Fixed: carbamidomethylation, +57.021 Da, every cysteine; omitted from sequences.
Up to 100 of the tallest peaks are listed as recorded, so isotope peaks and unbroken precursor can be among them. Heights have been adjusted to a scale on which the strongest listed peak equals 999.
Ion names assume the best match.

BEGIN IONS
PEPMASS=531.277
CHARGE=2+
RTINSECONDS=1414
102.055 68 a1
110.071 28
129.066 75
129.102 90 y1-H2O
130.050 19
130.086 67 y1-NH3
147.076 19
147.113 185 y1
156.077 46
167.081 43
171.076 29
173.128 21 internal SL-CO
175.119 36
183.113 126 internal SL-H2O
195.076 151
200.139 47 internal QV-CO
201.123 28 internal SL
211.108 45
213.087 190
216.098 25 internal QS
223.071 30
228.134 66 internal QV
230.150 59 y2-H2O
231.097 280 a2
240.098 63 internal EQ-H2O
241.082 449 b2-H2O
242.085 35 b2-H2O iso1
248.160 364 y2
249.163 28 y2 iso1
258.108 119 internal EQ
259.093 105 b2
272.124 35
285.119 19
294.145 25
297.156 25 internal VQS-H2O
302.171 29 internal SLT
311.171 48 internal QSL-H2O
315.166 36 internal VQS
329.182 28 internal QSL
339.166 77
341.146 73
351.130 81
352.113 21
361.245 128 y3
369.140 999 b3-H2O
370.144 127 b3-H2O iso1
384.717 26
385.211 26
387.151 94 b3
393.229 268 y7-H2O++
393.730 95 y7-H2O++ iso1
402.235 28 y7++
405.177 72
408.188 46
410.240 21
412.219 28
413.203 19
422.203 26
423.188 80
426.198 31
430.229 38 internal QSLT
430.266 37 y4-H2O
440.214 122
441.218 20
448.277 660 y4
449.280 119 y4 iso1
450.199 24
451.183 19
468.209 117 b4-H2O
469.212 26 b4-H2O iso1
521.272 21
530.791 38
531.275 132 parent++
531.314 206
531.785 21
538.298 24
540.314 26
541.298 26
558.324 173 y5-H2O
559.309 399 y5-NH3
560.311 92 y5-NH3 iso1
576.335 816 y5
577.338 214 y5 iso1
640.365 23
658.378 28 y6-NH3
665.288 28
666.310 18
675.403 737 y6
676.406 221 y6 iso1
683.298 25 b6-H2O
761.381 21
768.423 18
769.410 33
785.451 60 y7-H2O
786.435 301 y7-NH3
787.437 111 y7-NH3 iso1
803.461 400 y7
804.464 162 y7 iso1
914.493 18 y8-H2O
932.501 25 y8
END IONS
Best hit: EEQVQSLTK
Assignment confidence: confident, 99%
PTMs: none
Explained intensity: 81%
Protein: EMILIN-1 (EMILIN1, Q9Y6C2)
Residues: 182-190
Species: Homo sapiens
Observed mass: 1060.539 Da
Specificity: one end was not made by the enzyme
Residues the ladder does not order: none

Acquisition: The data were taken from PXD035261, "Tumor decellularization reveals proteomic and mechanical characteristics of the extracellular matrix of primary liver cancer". This one is from Homo sapiens. The enzyme used for digestion was trypsin. Instrument: Orbitrap Fusion Lumos (fragmentation by HCD).